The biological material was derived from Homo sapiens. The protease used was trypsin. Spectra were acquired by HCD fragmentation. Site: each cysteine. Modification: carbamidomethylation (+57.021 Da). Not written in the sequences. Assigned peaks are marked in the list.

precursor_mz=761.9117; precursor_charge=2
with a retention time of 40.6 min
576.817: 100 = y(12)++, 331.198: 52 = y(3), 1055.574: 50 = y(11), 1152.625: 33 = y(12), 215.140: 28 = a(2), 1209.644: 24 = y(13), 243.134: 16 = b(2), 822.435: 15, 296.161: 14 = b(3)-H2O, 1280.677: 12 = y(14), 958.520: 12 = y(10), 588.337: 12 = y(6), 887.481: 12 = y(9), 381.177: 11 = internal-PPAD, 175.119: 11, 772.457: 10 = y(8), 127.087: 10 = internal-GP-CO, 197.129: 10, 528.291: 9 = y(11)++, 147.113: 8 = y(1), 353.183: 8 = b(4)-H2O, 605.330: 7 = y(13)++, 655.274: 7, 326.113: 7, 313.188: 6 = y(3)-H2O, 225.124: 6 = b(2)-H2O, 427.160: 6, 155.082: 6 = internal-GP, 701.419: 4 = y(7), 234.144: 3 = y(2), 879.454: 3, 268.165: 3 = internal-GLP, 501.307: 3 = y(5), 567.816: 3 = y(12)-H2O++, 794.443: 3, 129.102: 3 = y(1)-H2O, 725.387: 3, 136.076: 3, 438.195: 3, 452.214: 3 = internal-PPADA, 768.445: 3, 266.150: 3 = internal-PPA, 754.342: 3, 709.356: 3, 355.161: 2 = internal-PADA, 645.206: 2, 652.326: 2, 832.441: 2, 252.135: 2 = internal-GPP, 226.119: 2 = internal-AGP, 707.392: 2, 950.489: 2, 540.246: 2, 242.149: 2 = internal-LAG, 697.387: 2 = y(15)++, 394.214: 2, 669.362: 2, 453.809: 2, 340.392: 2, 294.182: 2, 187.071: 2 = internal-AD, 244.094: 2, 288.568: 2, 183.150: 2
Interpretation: ELAGPPADALSGLPSK, confident, 99%
Modified residues: none
Molecular formula: C67H111N17O23
Calculated mass: 1521.8039 Da
Mass error: +3.3 ppm
Matched intensity: 82%
Backbone bonds with an ion: 14 of 15
Source protein: Protein FAM222A (FAM222A, Q5U5X8)
Species: Homo sapiens
Measured neutral mass: 1521.809 Da
Order not shown by the fragments: G12-L13